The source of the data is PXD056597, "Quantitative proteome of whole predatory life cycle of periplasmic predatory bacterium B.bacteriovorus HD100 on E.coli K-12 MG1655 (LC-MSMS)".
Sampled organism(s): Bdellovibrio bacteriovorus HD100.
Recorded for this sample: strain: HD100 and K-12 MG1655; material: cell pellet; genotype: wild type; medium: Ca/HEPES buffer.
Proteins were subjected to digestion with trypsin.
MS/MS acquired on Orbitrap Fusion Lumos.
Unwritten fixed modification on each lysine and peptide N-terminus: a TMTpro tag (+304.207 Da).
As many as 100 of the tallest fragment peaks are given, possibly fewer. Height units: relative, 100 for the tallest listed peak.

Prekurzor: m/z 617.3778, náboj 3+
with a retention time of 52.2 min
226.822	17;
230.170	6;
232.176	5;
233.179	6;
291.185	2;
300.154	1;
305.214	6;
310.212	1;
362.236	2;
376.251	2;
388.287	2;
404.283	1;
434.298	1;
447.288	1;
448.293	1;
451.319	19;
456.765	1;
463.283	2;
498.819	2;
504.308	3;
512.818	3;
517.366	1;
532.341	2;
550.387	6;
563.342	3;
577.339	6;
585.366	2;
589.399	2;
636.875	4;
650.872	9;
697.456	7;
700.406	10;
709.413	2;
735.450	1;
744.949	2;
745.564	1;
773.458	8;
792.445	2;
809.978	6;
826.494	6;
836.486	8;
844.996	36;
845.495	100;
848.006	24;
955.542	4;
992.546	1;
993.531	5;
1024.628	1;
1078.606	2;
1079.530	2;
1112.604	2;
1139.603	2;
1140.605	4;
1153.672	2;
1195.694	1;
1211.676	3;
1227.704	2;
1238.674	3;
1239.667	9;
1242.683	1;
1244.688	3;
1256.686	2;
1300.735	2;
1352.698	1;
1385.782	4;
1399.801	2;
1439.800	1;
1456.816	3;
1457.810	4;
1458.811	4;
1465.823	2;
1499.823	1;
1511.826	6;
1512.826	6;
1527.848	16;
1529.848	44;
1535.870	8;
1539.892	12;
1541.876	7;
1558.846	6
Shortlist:
- GTKEEFVK, 99%
Modifications: only the fixed ones
Molecular formula: C66[13C]21H143N13[15N]6O23
Calculated mass: 1849.1131 Da
Mass error: -0.8 ppm
Matched intensity: 19%
From protein: FecR protein domain-containing protein (Bd2101, Q6MLB3)
Position in protein: 171-178
Taxon: Bdellovibrio bacteriovorus
Precursor neutral mass: 1849.112 Da
Peak identities: 451.319 = y1 | 550.387 = y2 | 697.456 = y3 | 826.494 = y4 | 955.542 = y5 | 744.949 = y7^2 | 362.236 = b1 | 463.283 = b2 | 448.293 = b3^2 | 1024.628 = b4 | 512.818 = b4^2 | 1153.672 = b5 | 577.339 = b5^2 | 1300.735 = b6 | 650.872 = b6^2 | 1399.801 = b7 | 700.406 = b7^2 | 434.298 = y1-NH3 | 504.308 = b4-NH3^2 | 305.214 = intact tag